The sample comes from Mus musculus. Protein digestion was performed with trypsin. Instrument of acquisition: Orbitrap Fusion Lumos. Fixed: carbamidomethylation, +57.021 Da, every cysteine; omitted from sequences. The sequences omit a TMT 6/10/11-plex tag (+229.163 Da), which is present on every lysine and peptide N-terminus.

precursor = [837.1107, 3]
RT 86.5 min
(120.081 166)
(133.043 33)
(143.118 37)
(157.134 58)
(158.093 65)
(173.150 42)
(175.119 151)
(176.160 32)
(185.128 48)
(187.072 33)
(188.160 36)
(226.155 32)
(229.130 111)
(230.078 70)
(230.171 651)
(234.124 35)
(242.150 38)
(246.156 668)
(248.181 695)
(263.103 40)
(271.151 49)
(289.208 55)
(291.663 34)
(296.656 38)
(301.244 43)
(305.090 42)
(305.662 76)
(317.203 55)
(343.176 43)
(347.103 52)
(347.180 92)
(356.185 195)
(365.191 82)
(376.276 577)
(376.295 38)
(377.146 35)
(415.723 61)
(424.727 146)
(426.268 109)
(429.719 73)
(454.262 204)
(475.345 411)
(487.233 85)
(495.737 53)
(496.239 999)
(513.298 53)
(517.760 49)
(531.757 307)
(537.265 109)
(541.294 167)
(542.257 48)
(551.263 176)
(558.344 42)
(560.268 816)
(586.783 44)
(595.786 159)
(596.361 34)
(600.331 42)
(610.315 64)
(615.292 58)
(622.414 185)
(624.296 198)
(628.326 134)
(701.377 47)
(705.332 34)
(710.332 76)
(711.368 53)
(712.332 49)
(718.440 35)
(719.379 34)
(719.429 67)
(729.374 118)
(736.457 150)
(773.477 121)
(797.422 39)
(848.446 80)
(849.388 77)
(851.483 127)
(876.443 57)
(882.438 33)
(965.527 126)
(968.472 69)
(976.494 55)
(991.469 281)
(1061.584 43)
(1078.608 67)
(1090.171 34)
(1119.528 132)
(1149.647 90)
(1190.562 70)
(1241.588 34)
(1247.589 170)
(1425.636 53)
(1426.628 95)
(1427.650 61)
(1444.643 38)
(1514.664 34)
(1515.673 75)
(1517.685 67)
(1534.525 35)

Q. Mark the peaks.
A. 376.276 -> y1, 475.345 -> y2, 622.414 -> y3, 736.457 -> y4, 851.483 -> y5, 965.527 -> y6, 1078.608 -> y7, 1149.647 -> y8, 317.203 -> b1, 454.262 -> b2, 541.294 -> b3, 271.151 -> b3^2+, 628.326 -> b4, 729.374 -> b5, 365.191 -> b5^2+, 876.443 -> b6, 991.469 -> b7, 496.239 -> b7^2+, 531.757 -> b8^2+, 1119.528 -> b9, 560.268 -> b9^2+, 1190.562 -> b10, 595.786 -> b10^2+, 1247.589 -> b11, 624.296 -> b11^2+, 719.429 -> y4-NH3, 1061.584 -> y7-NH3, 610.315 -> b4-H2O, 305.662 -> b4-H2O^2+, 711.368 -> b5-H2O, 356.185 -> b5-H2O^2+, 429.719 -> b6-H2O^2+, 487.233 -> b7-H2O^2+, 551.263 -> b9-H2O^2+, 586.783 -> b10-H2O^2+, 615.292 -> b11-H2O^2+, 289.208 -> a1, 426.268 -> a2, 513.298 -> a3, 600.331 -> a4, 701.377 -> a5, 848.446 -> a6, 157.134 -> int. IA-CO, 185.128 -> int. IA, 187.072 -> int. DA, 230.078 -> int. ND, 242.150 -> int. AGI, 263.103 -> int. FD, 377.146 -> int. DNF, 120.081 -> imm F, 230.171 -> cleaved tag

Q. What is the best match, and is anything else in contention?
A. SHSSTFDAGAGIALNDNFVK
Match confidence: almost certain

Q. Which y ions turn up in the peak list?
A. y1, y2, y3, y4, y5, y6, y7 and y8.

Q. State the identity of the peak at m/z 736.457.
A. Peak m/z 736.457 -> y4: the last 4 residues (NFVK), charge 1+.

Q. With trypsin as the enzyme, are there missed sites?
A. The peptide contains none.